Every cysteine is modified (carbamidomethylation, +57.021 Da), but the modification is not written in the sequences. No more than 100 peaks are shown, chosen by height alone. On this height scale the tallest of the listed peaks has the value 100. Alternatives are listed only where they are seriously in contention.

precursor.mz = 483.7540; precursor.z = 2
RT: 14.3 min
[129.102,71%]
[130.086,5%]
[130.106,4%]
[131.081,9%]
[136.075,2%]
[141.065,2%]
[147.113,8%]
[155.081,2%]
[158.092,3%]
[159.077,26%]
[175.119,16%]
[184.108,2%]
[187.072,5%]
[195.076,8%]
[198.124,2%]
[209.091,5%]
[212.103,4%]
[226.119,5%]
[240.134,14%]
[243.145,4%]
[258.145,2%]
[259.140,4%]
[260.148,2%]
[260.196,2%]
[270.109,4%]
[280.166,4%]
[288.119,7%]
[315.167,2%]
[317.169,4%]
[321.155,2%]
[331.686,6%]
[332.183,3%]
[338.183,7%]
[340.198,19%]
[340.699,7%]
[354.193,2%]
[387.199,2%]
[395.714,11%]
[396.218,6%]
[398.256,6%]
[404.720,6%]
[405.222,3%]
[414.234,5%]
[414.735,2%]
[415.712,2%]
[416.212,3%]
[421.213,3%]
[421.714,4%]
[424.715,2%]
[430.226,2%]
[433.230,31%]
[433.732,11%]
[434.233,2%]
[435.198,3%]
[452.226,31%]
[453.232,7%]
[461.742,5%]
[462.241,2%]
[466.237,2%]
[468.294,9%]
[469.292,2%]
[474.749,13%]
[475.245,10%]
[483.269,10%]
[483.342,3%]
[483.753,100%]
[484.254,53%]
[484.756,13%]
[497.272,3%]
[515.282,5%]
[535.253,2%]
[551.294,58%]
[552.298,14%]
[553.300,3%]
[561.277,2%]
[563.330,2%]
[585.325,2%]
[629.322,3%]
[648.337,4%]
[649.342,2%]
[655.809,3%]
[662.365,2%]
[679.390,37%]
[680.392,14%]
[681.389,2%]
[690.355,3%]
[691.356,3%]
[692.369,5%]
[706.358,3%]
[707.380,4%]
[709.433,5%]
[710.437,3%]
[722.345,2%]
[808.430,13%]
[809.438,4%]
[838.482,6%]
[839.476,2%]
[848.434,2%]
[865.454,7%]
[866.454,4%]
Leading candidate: TGEKVNYR [high, 99%]
Formula: C41H67N13O14
Theoretical neutral mass: 965.4930 Da
Intensity explained: 68%
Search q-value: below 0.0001
Source protein: C3/C5 convertase (si:ch1073-280e3.1, A0A8C4IF69)
Residues: 227-234
Protein's organism: Dicentrarchus labrax
Observed mass: 965.493 Da
Order not shown by the fragments: none
Annotated peaks:
| m/z | ion |
|---|---|
| 175.119 | y1 |
| 338.183 | y2 |
| 452.226 | y3 |
| 551.294 | y4 |
| 679.390 | y5 |
| 340.198 | y5^2 |
| 808.430 | y6 |
| 404.720 | y6^2 |
| 865.454 | y7 |
| 433.230 | y7^2 |
| 159.077 | b2 |
| 288.119 | b3 |
| 416.212 | b4 |
| 515.282 | b5 |
| 258.145 | b5^2 |
| 629.322 | b6 |
| 315.167 | b6^2 |
| 158.092 | y1-17 |
| 321.155 | y2-17 |
| 435.198 | y3-17 |
| 662.365 | y5-17 |
| 331.686 | y5-17^2 |
| 395.714 | y6-18^2 |
| 848.434 | y7-17 |
| 424.715 | y7-17^2 |
| 141.065 | b2-18 |
| 270.109 | b3-18 |
| 497.272 | b5-18 |
| 131.081 | a2 |
| 474.749 | precursor-18^2 |
| 483.753 | precursor^2 |
| 187.072 | int(GE) |
| 414.234 | int(GEKV) |
| 136.075 | immonium Y |
| 340.699 | y5^2+i |
| 396.218 | y6-18^2+i |
| 405.222 | y6^2+i |
| 433.732 | y7^2+i |
| 434.233 | y7^2+2i |
| 453.232 | y3+i |
| 484.254 | precursor^2+i |
| 484.756 | precursor^2+2i |
| 552.298 | y4+i |
| 553.300 | y4+2i |
| 680.392 | y5+i |
| 681.389 | y5+2i |
| 809.438 | y6+i |
| 866.454 | y7+i |

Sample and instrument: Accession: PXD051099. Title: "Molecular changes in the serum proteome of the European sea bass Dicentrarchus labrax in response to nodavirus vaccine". The sample derives from Dicentrarchus labrax. Recorded for this sample: material: blood serum. The enzyme used for digestion was trypsin. Acquisition was done on Orbitrap Exploris 480.